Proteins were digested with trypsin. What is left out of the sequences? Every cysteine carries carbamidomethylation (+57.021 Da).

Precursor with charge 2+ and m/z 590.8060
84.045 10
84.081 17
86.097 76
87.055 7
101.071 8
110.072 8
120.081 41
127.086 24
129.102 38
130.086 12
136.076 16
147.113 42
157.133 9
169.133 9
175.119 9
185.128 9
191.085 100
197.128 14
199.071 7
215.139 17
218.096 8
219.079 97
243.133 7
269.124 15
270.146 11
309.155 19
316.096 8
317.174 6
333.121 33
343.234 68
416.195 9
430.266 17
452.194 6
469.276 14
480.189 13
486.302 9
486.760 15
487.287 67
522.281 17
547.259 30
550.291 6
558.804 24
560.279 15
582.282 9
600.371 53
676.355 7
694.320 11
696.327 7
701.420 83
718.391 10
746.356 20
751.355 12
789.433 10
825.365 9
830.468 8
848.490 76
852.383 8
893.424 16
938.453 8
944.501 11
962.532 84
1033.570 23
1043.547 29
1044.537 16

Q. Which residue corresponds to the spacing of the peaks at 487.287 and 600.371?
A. Gap 113.084: leucine or isoleucine (L/I), residue mass 113.084.

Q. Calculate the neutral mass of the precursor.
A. Computed: 1179.597 Da. Method: (m/z − 1.00728) × 2.

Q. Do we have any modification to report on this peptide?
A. Yes (oxidation on M1).

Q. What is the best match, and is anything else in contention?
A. M(+15.99)ANFTLGSPVK 99%

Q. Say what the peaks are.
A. K-NH3 immonium 84.081, L/I immonium 86.097, N immonium 87.055, F immonium 120.081, y1-H2O+ 129.102, y1-NH3+ 130.086, y1+ 147.113, PV-CO internal 169.133, a2+ 191.085, PV internal 197.128, TL internal 215.139, b2+ 219.079, b3-CH4SO+ 269.124, b3-NH3+ 316.096, b3+ 333.121, y3+ 343.234, b4-CH4SO+ 416.195, y4+ 430.266, a4+ 452.194, y5-H2O+ 469.276, b4+ 480.189, y5+ 487.287, prec-CH4SO++ 558.804, y6+ 600.371, b6+ 694.320, y7+ 701.420, y8-H2O+ 830.468, y8+ 848.490, y9+ 962.532, y10+ 1033.570

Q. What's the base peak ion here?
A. Ion a2+ is the peak at m/z 191.085: the first 2 residues (MA), charge 1+, minus CO.

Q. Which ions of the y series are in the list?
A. y1, y3, y4, y5, y6, y7, y8, y9 and y10.

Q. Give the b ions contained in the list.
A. b2, b3, b4 and b6.